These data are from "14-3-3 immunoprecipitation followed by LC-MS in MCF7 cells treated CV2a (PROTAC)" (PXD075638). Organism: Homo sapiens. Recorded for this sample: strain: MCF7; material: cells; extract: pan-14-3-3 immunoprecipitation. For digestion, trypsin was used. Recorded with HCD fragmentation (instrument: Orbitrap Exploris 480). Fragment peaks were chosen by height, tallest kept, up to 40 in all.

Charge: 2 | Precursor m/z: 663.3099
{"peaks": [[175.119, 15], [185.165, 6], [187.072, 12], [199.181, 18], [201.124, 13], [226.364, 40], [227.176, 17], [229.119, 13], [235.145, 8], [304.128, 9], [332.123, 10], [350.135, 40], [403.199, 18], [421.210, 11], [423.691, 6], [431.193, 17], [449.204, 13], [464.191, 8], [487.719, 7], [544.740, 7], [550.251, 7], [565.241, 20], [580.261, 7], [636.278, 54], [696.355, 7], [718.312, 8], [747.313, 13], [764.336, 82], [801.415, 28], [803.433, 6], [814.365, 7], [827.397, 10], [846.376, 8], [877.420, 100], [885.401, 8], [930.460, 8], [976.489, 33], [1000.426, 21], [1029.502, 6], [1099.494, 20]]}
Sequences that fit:
#1 EGYVLQATC[Carbamidomethyl]ER (confidence 0.99)
Modifications: carbamidomethylation on C9; Share of listed intensity explained: 58%; Bond coverage: 8 of 10; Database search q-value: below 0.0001; Protein: Myosin phosphatase Rho-interacting protein (MPRIP, Q6WCQ1); Residues: 716-726; Observed mass: 1324.605 Da; Residues whose order the peaks leave open: E1-G2, C9-E10
Assignments:
ion	m/z
y1	175.119
b2	187.072
b3-H2O	332.123
b3	350.135
a4	421.210
b4-H2O	431.193
b4	449.204
y3	464.191
y4	565.241
y5	636.278
y6-NH3	747.313
y6	764.336
y7	877.420
y8	976.489